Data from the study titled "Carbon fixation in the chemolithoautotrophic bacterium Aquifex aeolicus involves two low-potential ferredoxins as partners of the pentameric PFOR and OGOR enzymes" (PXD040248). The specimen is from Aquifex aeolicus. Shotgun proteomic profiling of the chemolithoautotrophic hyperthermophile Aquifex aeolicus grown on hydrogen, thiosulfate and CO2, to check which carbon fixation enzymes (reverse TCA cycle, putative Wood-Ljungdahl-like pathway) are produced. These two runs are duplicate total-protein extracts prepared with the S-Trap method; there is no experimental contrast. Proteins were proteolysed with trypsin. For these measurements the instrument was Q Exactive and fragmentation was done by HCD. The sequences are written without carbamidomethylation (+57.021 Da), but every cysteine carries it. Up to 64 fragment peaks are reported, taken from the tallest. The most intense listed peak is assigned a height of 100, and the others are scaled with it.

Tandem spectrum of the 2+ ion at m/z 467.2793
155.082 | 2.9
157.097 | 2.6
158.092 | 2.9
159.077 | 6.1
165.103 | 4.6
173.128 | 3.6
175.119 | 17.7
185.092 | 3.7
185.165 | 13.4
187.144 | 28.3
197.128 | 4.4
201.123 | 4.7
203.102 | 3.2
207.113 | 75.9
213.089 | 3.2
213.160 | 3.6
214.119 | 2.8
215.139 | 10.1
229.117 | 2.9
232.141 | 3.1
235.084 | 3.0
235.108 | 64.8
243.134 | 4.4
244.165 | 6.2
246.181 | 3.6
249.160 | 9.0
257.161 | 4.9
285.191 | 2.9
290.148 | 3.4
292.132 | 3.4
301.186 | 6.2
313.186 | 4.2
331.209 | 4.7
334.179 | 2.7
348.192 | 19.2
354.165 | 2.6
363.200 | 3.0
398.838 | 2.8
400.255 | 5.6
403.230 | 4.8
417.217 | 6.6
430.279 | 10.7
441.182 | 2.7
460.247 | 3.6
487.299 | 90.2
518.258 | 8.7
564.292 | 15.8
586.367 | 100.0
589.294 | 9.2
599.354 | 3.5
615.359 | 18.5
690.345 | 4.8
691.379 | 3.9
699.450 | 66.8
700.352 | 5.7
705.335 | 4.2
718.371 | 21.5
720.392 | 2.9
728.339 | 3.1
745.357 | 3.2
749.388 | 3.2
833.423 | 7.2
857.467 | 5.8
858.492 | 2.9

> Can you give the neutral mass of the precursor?
932.544 Da = 2 × (m/z − 1.00728).

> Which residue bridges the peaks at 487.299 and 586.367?
The step is 99.068; valine (V) has residue mass 99.068 and matches it.

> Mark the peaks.
y1 (175.12), y4 (430.28), y5 (487.30), y6 (586.37), y7 (699.45), b2 (235.11), b3 (348.19), y1-NH3 (158.09), y2-NH3 (257.16), a2 (207.11), int. VG (157.10), int. IV-CO (185.17), int. IV (213.16), int. VGG (214.12), int. VGGV (313.19)

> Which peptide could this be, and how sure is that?
AYIVGGVVR (secure)

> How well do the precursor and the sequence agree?
The computed m/z is 467.2795; the error is therefore -0.3 ppm.